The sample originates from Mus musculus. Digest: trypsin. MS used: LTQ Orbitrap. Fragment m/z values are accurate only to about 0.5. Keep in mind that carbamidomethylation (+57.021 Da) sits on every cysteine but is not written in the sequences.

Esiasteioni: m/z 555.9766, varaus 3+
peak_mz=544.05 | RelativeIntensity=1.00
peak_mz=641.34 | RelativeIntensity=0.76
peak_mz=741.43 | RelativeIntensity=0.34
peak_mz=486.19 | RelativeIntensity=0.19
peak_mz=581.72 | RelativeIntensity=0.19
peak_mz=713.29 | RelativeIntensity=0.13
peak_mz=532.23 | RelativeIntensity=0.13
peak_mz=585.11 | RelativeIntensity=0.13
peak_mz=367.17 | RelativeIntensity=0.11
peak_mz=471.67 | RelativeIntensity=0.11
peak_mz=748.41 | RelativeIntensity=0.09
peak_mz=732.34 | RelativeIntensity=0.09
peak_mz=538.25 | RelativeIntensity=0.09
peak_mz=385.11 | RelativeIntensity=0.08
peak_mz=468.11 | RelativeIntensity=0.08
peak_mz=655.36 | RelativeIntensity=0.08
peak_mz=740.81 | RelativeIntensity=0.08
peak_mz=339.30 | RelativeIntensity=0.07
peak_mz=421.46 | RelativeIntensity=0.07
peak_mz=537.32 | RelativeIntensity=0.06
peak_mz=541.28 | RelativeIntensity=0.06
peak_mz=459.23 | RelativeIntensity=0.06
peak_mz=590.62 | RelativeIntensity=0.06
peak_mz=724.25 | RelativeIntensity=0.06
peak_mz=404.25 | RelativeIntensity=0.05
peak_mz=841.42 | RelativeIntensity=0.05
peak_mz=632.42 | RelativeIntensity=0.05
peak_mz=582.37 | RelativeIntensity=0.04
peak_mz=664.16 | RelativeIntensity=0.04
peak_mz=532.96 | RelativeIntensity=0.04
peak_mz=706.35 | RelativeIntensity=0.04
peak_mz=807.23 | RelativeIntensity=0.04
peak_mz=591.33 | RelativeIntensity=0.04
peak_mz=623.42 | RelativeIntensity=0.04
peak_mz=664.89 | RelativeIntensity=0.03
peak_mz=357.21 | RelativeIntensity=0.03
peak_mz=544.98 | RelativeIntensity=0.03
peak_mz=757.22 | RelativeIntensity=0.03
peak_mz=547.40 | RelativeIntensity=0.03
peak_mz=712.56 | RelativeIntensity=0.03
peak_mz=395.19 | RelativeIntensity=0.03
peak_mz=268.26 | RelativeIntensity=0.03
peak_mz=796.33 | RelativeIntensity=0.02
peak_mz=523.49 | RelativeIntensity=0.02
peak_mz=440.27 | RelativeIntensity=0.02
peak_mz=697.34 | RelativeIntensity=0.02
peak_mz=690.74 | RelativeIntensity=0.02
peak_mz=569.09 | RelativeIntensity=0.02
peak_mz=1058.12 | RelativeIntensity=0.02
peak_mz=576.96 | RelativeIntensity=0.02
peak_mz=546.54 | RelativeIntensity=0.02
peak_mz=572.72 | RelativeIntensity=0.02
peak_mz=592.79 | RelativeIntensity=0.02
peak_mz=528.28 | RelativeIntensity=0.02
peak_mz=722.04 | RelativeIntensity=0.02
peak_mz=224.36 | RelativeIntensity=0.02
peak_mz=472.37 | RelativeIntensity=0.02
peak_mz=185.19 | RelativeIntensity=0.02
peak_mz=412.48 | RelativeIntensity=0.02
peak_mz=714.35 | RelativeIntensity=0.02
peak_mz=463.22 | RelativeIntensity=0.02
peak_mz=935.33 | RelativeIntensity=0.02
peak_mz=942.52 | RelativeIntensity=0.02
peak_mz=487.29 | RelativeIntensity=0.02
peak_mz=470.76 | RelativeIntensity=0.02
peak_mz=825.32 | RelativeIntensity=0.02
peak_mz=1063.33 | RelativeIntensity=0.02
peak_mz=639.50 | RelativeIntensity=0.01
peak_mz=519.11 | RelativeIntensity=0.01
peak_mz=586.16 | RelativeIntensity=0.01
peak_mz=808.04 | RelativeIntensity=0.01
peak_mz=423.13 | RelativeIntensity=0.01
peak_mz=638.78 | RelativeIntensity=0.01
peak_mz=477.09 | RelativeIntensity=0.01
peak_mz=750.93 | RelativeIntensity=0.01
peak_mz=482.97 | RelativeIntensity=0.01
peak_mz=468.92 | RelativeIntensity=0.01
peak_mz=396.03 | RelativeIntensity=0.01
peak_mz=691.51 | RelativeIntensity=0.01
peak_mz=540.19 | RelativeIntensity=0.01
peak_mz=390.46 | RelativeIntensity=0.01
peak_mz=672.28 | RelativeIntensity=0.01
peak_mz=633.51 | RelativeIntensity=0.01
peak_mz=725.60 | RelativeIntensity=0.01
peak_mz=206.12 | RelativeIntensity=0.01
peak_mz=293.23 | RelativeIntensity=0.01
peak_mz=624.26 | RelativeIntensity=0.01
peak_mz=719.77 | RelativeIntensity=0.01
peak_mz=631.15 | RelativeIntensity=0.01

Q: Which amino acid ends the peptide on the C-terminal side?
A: K, lysine.

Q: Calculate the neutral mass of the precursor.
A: Applying (m/z − 1.00728) × 3 yields 1664.908 Da.

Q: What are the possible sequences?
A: ALTVPELTQQVFDAK[+6.0201], 0.99

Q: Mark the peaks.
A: [(367.17, "b4-H2O"), (385.11, "b4"), (471.67, "y8 2+"), (486.19, "y4"), (487.29, "y4 isotope"), (532.23, "b10-H2O 2+"), (541.28, "b10 2+"), (581.72, "b11-H2O 2+"), (585.11, "y5"), (586.16, "y5 isotope"), (592.79, "y10 2+"), (641.34, "y11 2+"), (690.74, "y12 2+"), (706.35, "b7-H2O"), (713.29, "y6"), (714.35, "y6 isotope"), (724.25, "b7"), (732.34, "y13-H2O 2+"), (741.43, "y13 2+"), (748.41, "b14-H2O 2+"), (841.42, "y7")]